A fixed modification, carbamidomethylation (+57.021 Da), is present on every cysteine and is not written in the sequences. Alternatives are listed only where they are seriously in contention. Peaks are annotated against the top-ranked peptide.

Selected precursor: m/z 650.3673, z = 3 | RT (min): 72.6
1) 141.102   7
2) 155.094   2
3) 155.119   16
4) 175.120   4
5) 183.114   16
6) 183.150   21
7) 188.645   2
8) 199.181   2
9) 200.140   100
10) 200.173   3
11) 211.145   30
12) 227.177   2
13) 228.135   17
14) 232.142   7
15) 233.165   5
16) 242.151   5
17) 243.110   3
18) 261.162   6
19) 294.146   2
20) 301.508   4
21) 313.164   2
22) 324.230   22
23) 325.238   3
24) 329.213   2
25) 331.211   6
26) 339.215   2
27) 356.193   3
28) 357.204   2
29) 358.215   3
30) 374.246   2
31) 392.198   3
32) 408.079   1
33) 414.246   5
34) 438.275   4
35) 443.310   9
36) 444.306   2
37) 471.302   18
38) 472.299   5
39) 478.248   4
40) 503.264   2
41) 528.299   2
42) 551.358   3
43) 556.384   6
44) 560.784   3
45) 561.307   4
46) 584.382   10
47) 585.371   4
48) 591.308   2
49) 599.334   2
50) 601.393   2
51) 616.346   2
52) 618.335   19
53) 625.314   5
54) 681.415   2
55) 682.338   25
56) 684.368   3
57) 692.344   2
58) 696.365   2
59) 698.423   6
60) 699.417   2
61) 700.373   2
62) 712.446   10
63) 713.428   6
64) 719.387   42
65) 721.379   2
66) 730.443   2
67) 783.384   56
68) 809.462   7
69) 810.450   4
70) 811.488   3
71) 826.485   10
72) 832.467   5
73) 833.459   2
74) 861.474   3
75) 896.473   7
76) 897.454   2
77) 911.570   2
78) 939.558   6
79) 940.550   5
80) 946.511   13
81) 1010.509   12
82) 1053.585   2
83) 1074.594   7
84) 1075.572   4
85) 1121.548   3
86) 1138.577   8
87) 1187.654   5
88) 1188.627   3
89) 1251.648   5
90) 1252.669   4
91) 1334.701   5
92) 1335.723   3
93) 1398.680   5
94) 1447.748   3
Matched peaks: y1 +R (175.120), y2 +G (232.142), y3 +V (331.211), y4 +M[Oxidation] (478.248), y5 +F (625.314), y5++ (313.164), y6 +G (682.338), y7 +T (783.384), y7++ (392.198), y8 +I (896.473), y9 +N (1010.509), y10 +Q (1138.577), y11 +L (1251.648), y15++ (861.474), b2 +NI (228.135), b4 +PL (438.275), b5 +L (551.358), b6 +F (698.423), b8 +LQ (939.558), y4-CH4SO (414.246), y6-CH4SO (618.335), y7-CH4SO (719.387), y8-CH4SO (832.467), y9-CH4SO (946.511), y10-NH3 (1121.548), y10-H2O++ (560.784), y11-CH4SO (1187.654), a2 (200.140), a8 (911.570), IPL internal (324.230), LQN internal (356.193), LLF internal (374.246), PLLF internal (471.302), FLQN internal (503.264), PLLFL internal (584.382), PLLFLQ internal (712.446)
Putative peptide: NIPLLFLQNITGFM[Oxidation]VGR (99%)
Modified residues: oxidation on M14 | Elemental formula: C90H145N23O23S | Calculated mass: 1948.0604 Da | Error: +10.1 ppm | Taxon: Homo sapiens | Observed mass: 1948.080 Da

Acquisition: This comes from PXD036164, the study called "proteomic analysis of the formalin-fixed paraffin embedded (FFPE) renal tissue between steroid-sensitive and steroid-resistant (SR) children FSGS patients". Material from Homo sapiens was analysed. Sample details: material: kidney biopsy, formalin-fixed paraffin-embedded; clinical group: focal segmental glomerulosclerosis (children). Protease for the digest: trypsin. Fragmentation by HCD; spectra measured on Q Exactive HF.